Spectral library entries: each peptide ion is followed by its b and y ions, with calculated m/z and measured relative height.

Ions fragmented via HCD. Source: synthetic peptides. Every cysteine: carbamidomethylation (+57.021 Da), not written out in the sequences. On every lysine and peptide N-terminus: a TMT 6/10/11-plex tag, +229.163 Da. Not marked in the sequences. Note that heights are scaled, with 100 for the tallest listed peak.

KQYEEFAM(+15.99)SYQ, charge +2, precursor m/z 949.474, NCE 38
147.076	48	y1
310.140	27	y2
397.172	2	y3
544.207	1	y4
568.821	100	b5²⁺
587.428	18	b1
642.355	87	b6²⁺
677.874	92	b7²⁺
715.487	10	b2
751.392	14	b8²⁺
794.908	4	b9²⁺
878.550	5	b3
1007.593	10	b4
1136.635	16	b5
1283.704	10	b6
1354.741	8	b7

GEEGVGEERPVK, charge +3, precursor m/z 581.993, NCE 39
286.702	21	y3²⁺
364.753	27	y4²⁺
376.276	49	y1
416.234	16	b2
429.274	70	y5²⁺
475.344	18	y2
522.306	6	y7²⁺
545.277	20	b3
571.840	3	y8²⁺
572.397	100	y3
586.791	34	b9²⁺
600.351	25	y9²⁺
602.298	31	b4
664.872	12	y10²⁺
684.852	4	b11²⁺
701.367	25	b5
729.393	6	y11²⁺
758.388	35	b6
887.431	31	b7
1016.473	9	b8
1043.605	3	y7

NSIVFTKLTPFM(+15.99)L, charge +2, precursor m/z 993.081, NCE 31
279.137	9	y2
344.213	11	b1
426.206	3	y3
431.245	13	b2
523.258	28	y4
544.329	21	b3
624.306	5	y5
624.889	18	b7²⁺
643.398	20	b4
681.431	28	b8²⁺
731.955	100	b9²⁺
780.482	2	b10²⁺
790.466	8	b5
854.016	28	b11²⁺
891.514	5	b6
927.534	12	b12²⁺
1094.648	2	y7
1195.696	2	y8
1248.772	4	b7
1342.764	4	y9
1361.856	7	b8
1441.833	3	y10
1462.903	13	b9

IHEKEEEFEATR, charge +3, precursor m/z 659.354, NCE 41
175.119	100	y1
276.167	10	y2
343.254	64	b1
347.204	66	y3
476.246	15	y4
480.313	37	b2
548.332	24	b5²⁺
609.356	22	b3
612.853	30	b6²⁺
623.315	58	y5
677.374	86	b7²⁺
684.354	29	y9²⁺
748.875	32	y10²⁺
750.909	27	b8²⁺
752.357	41	y6
815.430	46	b9²⁺
817.405	91	y11²⁺
850.948	15	b10²⁺
881.400	44	y7
901.472	20	b11²⁺
1010.443	34	y8
1367.700	8	y9

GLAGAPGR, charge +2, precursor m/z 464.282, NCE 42
175.119	100	y1
287.192	21	b1
329.193	18	y3
400.230	7	y4
400.276	15	b2
457.252	12	y5
471.313	15	b3
528.334	55	b4
599.371	44	b5
641.373	7	y7